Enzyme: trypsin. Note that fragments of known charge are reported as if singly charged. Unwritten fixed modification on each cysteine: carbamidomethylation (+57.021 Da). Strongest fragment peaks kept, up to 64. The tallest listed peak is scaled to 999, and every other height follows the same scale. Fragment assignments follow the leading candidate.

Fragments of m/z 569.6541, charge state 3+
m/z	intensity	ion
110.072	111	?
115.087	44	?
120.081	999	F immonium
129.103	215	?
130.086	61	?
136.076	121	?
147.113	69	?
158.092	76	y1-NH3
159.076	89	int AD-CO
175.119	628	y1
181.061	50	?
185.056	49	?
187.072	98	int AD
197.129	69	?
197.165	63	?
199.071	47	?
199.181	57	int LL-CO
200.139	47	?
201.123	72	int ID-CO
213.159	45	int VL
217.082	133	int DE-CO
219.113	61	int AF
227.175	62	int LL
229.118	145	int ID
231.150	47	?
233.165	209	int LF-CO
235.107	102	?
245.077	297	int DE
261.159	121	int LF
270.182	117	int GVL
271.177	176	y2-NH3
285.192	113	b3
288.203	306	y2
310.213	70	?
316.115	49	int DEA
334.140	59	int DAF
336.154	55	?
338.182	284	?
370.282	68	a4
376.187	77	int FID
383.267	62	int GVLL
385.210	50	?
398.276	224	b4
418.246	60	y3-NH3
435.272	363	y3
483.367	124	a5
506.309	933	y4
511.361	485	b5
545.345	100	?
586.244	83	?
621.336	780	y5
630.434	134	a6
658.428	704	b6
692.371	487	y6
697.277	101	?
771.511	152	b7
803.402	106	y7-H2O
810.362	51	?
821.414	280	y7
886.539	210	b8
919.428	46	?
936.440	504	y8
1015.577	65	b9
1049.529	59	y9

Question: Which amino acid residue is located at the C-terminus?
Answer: Arginine (R).

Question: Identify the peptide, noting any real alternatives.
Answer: KGVLLFIDEADAFLR - almost certain, 99%

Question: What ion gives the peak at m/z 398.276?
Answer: The annotation at m/z 398.276 is b4, which stands for the first 4 residues (KGVL), charge 1+.

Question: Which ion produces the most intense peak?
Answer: m/z 120.081 is F immonium: the immonium ion of phenylalanine.